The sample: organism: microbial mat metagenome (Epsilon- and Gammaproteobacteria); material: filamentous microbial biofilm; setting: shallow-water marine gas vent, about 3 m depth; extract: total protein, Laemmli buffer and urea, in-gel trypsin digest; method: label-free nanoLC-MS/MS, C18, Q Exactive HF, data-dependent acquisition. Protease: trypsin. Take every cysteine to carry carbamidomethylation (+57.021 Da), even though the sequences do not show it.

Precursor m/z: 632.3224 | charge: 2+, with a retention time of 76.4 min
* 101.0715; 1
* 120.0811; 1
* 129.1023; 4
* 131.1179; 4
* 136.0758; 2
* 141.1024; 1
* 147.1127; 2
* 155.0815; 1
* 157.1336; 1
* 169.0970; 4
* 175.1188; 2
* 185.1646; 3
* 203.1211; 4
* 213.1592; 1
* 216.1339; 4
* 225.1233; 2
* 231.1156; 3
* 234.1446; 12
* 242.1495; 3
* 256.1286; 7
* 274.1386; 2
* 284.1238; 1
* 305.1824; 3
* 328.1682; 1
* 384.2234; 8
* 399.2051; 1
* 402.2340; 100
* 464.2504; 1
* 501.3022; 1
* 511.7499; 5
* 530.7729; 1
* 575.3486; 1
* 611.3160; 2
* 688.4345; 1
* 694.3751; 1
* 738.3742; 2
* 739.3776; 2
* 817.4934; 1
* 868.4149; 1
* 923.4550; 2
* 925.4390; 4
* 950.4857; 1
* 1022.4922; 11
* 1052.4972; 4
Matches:
1) IQPGEGAFYGPK	0.50
2) LQPGEGAFYGPK	0.50
Precursor neutral mass: 1262.630 Da
Fragment assignments (first sequence): 147.1127 = y1, 464.2504 = y4, 611.3160 = y5, 739.3776 = y7, 868.4149 = y8, 925.4390 = y9, 1022.4922 = y10, 511.7499 = y10^2+, 242.1495 = b2, 129.1023 = y1-18, 225.1233 = b2-17, 101.0715 = Q immonium, 120.0811 = F immonium, 136.0758 = Y immonium